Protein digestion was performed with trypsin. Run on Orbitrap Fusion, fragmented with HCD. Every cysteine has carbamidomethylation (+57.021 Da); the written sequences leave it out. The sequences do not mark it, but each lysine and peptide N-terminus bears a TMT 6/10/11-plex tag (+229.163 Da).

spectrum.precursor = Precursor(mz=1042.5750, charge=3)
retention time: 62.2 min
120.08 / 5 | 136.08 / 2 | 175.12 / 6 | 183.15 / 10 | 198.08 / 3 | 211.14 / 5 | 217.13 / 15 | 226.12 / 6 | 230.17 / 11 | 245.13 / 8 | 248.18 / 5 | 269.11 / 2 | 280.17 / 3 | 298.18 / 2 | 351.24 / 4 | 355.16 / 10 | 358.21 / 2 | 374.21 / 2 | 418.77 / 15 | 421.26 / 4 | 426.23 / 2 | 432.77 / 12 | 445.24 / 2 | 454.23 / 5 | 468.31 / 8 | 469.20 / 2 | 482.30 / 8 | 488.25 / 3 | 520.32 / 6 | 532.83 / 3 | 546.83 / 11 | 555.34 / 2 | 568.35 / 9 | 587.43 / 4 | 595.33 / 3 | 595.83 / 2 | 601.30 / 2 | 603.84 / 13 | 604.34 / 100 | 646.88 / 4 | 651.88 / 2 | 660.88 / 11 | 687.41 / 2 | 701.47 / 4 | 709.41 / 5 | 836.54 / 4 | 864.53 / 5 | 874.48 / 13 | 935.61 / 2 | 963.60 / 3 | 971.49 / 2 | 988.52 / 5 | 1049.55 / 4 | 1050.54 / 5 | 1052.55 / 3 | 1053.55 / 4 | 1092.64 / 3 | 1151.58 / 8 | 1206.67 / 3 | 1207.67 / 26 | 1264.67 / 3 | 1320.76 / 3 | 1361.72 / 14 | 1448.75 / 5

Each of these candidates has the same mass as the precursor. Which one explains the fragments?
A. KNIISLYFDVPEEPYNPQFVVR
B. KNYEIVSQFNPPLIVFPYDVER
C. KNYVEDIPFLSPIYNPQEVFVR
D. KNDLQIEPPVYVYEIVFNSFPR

Candidate C, KNYVEDIPFLSPIYNPQEVFVR.

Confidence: firm
Fragment matches:
mz,ion
604.34,b6^2
1207.67,b6
217.13,internal PF-CO
1361.72,y11
874.48,y7
432.77,b3^2
230.17,tag ion
660.88,b7^2
546.83,b5^2
355.16,internal PQE
183.15,internal IP-CO
245.13,internal PF
1151.58,y9
482.30,b4^2
520.32,y4
175.12,y1
226.12,internal PQ
988.52,y8
864.53,b3
1448.75,y12
709.41,b8^2
454.23,internal PQEV
120.08,imm. F
211.14,internal IP
587.43,b1
836.54,a3
701.47,b2
351.24,b2^2
421.26,y3
963.60,b4
1264.67,y10
595.33,b6-H2O^2
1092.64,b5
1320.76,b7
488.25,internal PIYN
280.17,internal LSP-H2O
136.08,imm. Y
601.30,internal PQEVF
298.18,internal LSP
469.20,internal NPQE
651.88,b7-H2O^2
374.21,internal PIY
445.24,internal PFLS
358.21,internal IPF
935.61,a4
971.49,y8-NH3
595.83,b6-NH3^2